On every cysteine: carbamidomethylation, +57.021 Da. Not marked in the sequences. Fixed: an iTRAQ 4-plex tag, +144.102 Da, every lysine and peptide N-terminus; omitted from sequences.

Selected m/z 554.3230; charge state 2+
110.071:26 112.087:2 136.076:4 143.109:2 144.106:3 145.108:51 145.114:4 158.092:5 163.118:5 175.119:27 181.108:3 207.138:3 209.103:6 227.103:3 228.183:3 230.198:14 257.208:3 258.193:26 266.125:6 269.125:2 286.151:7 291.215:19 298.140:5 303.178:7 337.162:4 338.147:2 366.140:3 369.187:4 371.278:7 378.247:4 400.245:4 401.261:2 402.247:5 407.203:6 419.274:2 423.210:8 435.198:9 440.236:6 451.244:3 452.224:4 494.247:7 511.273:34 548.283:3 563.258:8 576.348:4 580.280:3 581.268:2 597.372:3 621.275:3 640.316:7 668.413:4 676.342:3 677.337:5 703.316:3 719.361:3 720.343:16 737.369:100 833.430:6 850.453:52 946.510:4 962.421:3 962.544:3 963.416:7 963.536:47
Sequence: ILPEAHQR - secure, 99%
Modifications: only the fixed ones; Molecular formula: C46[13C]3H82N15[15N]O13; Theoretical neutral mass: 1106.6318 Da; Intensity explained: 73%; Species: Mus musculus; Residues the ladder does not order: none
Fragment assignments:
y1 175.119
y2 303.178
y3 440.236
y4 511.273
y5 640.316
y6 737.369
y6²⁺ 369.187
y7 850.453
b1 258.193
b2 371.278
b4 597.372
b5 668.413
y1-NH3 158.092
y2-NH3 286.151
y3-NH3 423.210
y4-NH3 494.247
y6-H2O 719.361
y6-NH3 720.343
y7-NH3 833.430
a1 230.198
internal AH-CO 181.108
internal AH 209.103
internal PE 227.103
internal HQ 266.125
internal PEA 298.140
internal AHQ 337.162
internal EAH 338.147
internal PEAH 435.198
internal PEAHQ 563.258
immonium H 110.071
immonium R-NH3 112.087
whole tag 145.108

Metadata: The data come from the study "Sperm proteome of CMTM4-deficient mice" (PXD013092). The material is from Mus musculus. Sample conditions: material: sperm; itraq mix: Cmtm4 knockout and wild type. The enzyme used for digestion was trypsin. MS/MS acquired on Q Exactive.